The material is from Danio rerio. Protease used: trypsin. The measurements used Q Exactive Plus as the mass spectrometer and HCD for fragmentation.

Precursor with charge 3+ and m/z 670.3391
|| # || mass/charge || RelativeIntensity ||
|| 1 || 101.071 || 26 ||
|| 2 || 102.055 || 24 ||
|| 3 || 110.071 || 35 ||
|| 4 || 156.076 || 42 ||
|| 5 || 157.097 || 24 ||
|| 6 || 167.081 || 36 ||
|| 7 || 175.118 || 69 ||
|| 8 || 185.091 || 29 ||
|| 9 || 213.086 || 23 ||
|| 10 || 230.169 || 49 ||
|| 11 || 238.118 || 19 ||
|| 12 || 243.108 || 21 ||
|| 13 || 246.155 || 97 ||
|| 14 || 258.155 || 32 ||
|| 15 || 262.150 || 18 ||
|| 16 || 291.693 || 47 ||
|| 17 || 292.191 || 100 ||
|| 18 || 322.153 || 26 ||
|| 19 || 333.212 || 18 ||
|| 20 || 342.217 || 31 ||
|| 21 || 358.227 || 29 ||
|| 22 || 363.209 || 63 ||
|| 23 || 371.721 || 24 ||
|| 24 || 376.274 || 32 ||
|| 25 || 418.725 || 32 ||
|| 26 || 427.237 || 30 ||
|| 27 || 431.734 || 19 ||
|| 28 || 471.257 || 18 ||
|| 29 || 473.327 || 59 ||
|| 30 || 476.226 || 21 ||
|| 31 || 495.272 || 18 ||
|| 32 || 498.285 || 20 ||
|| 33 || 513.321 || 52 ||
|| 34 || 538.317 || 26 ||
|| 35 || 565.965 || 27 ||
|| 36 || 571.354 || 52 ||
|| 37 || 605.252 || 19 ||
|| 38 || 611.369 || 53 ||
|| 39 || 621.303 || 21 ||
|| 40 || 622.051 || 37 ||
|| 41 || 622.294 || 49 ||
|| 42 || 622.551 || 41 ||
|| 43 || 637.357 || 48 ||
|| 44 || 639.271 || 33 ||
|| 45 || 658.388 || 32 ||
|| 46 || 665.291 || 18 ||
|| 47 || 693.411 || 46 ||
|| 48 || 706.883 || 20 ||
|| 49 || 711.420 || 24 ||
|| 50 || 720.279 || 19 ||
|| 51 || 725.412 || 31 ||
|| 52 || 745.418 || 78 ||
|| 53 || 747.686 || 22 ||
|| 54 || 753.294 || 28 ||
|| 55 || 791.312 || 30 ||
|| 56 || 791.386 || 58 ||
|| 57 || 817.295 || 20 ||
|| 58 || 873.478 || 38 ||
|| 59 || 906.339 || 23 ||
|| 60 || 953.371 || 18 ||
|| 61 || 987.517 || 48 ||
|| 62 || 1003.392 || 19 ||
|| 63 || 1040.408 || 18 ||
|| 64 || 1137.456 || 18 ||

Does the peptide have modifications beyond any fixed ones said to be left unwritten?
The answer is yes: a TMT 6/10/11-plex tag on the N-terminus and phosphorylation on S3.

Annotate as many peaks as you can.
175.12 → y1 +R
262.15 → y2 +S
571.35 → y5 +PVL
658.39 → y6 +S
745.42 → y7 +S
873.48 → y8 +Q
987.52 → y9 +N
358.23 → b1 +[TMT6plex]-Q
498.29 → b3-H3PO4
611.37 → b4-H3PO4
725.41 → b5-H3PO4
101.07 → imm Q
230.17 → whole tag

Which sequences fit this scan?
[TMT6plex]-QAS[Phospho]LNQANQSSPVLSR
Certainty: 0.99

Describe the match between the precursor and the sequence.
A theoretical m/z of 670.3387 puts the error at +0.6 ppm.